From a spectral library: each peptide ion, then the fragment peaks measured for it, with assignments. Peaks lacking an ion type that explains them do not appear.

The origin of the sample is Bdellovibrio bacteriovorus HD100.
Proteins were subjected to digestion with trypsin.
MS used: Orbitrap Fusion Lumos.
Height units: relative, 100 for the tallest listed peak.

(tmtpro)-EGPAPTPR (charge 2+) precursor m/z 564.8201
(255.145,49) "y2-NH3"|(272.171,13) "y2"|(305.214,9) "whole tag"|(367.198,2) "internal-PAPT"|(406.262,8) "a1"
(434.256,36) "b1"|(453.245,11) "y4-NH3"|(470.271,14) "y4"|(491.278,22) "b2"|(555.813,16) "precursor-H2O++"
(588.330,4) "b3"|(621.331,3) "y6-NH3"|(631.372,19) "a4"|(638.359,13) "y6"|(659.367,68) "b4"
(678.353,10) "y7-NH3"|(695.382,100) "y7"|(829.472,8) "a6"|(839.457,5) "b6-H2O"|(857.467,24) "b6"
Posterior probability: 99%

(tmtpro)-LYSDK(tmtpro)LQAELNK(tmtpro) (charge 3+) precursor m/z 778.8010
(305.214,63) "whole tag"|(390.304,28) "a1"|(418.298,83) "b1"|(451.319,56) "y1"|(565.364,40) "y2"
(581.360,18) "b2"|(608.363,13) "b5++"|(655.895,13) "b6-H2O++"|(656.399,100) "b6-NH3++"|(678.451,24) "y3"
(728.935,22) "b7++"|(729.441,24) "b7++ isotope"|(776.487,14) "y8++"|(783.419,30) "b4"|(807.489,20) "y4"
(828.977,11) "b9++"|(829.477,17) "b9++ isotope"|(878.528,26) "y5"
Posterior probability: 99%

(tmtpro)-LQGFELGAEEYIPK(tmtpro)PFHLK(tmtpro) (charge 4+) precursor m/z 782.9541
(120.081,17) "immonium F"|(201.087,4) "internal-AE"|(258.108,5) "internal-GAE"|(259.092,9) "internal-EE"|(305.214,8) "whole tag"
(330.130,4) "internal-AEE"|(351.235,10) "y3++"|(387.151,6) "internal-GAEE"|(418.299,16) "b1"|(451.319,32) "y1"
(473.296,11) "y5++"|(492.317,16) "y7+++"|(502.369,7) "internal-PK(tmtpro)-CO"|(530.362,26) "internal-PK(tmtpro)"|(546.355,20) "b2"
(564.404,24) "y2"|(603.378,43) "b3"|(689.445,6) "y6++"|(701.463,12) "y3"|(737.972,86) "y7++"
(738.474,100) "y7++ isotope"|(750.446,31) "b4"|(774.482,8) "internal-PK(tmtpro)PF"|(794.515,12) "y8++"|(876.047,5) "y9++"
(879.489,60) "b5"|(911.543,5) "internal-PK(tmtpro)PFH"|(940.570,4) "y10++"|(941.068,7) "y10++ isotope"|(945.583,37) "y5"
(992.572,22) "b6"|(1049.592,13) "b7"|(1069.115,7) "y13++"|(1120.634,9) "b8"|(1249.676,5) "b9"
(1378.713,8) "b10"|(1379.720,10) "b10 isotope"|(1474.945,7) "y7"|(1475.948,8) "y7 isotope"|(1541.784,5) "b11"
(1542.779,6) "b11 isotope"
Posterior probability: 99%